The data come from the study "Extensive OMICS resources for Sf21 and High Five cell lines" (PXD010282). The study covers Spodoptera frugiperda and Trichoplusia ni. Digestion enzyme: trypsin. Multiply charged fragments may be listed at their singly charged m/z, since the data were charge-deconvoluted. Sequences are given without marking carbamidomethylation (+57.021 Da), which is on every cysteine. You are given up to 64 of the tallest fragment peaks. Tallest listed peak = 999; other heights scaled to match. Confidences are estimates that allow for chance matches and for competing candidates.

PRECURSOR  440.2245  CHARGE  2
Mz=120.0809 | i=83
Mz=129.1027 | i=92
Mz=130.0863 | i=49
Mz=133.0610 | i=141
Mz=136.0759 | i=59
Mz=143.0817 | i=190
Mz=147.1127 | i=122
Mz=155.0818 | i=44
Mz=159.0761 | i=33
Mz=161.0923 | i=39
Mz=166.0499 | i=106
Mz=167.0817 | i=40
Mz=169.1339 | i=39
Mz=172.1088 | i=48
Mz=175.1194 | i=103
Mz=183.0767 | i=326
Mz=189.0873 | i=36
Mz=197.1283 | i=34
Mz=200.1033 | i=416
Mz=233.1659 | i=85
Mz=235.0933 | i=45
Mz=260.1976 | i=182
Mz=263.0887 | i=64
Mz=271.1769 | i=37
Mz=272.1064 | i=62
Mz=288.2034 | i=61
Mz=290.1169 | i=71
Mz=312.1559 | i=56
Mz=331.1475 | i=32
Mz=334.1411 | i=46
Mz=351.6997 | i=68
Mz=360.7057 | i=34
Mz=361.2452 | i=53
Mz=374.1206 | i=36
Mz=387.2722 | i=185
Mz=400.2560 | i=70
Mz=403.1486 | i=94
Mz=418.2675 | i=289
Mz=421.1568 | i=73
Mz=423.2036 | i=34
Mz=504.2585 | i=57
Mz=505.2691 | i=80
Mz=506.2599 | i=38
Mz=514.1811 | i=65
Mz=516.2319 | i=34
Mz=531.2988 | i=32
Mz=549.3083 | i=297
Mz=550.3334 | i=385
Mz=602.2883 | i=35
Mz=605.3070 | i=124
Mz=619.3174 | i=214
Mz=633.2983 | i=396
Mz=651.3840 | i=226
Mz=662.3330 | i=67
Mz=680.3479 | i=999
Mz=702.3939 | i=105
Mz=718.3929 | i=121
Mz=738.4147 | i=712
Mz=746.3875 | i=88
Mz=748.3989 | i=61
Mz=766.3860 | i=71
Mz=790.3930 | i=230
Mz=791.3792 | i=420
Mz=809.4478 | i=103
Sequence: AQMMGTLK (99%)
Modified residues: none; Elemental formula: C36H66N10O11S2; Stretches of unproven order: A1-Q2
Ions assigned:
  129.1027 y1-H2O
  130.0863 y1-NH3
  147.1127 y1
  159.0761 internal GT
  172.1088 a2
  183.0767 b2-NH3
  200.1033 b2
  235.0933 internal MM-CO
  260.1976 y2
  263.0887 internal MM
  272.1064 internal MGT-H2O
  290.1169 internal MGT
  331.1475 b3
  361.2452 y3
  400.2560 y4-H2O
  418.2675 y4
  421.1568 internal MMGT
  531.2988 y5-H2O
  549.3083 y5
  662.3330 y6-H2O
  680.3479 y6
  790.3930 y7-H2O
  791.3792 y7-NH3